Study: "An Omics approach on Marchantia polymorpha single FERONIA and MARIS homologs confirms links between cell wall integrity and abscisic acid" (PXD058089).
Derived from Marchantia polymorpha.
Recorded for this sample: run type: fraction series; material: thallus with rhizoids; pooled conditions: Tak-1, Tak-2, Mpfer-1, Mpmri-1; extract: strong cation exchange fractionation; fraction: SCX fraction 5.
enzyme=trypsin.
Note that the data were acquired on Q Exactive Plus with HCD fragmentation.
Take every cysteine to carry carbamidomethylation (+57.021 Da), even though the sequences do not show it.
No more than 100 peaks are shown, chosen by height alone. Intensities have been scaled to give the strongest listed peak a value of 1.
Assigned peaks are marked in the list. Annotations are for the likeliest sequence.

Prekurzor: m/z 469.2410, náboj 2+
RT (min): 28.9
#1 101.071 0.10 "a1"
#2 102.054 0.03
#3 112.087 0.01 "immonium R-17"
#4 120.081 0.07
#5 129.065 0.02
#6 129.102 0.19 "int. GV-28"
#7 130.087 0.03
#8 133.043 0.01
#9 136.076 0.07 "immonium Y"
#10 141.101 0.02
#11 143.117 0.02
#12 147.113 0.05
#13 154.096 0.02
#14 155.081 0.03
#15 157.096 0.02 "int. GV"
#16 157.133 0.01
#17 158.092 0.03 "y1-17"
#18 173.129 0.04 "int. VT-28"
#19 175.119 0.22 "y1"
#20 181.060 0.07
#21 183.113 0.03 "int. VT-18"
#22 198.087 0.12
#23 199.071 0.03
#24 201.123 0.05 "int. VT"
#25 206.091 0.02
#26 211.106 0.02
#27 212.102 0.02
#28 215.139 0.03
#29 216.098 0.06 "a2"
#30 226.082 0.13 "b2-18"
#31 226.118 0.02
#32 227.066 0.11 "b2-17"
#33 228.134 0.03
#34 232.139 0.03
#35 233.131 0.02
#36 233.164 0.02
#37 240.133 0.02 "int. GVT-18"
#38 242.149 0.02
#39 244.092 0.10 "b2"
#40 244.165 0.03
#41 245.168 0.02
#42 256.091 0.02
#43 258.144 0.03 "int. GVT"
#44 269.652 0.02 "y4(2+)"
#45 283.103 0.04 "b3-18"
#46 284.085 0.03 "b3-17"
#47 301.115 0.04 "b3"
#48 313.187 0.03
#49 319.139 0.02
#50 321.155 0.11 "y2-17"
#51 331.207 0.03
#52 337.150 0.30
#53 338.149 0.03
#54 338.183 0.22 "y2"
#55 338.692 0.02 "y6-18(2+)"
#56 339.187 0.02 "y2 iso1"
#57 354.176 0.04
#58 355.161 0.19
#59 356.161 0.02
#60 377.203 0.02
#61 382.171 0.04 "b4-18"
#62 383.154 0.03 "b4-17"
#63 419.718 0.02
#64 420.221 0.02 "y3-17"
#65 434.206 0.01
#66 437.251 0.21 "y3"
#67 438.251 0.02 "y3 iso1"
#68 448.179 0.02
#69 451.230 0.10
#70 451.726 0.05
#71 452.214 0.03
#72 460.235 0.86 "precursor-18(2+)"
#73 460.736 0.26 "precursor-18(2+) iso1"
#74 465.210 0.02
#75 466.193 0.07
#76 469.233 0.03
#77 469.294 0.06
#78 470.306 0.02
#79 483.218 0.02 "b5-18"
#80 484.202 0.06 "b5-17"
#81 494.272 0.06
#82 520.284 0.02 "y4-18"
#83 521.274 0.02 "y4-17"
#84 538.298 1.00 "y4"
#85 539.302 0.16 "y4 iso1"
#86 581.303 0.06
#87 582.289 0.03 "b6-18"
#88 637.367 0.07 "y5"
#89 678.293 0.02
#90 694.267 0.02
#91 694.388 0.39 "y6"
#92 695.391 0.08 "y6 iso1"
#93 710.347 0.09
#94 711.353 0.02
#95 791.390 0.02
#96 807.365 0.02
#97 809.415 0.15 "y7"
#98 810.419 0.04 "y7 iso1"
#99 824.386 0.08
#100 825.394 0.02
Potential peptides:
#1 QDGVTVYR: 0.99
PTMs: none
Chemical formula: C40H64N12O14
Calculated mass: 936.4665 Da
Error: +1.0 ppm
Explained intensity: 69%
Bond coverage: 7 of 7
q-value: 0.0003
Measured neutral mass: 936.467 Da
Stretches of unproven order: none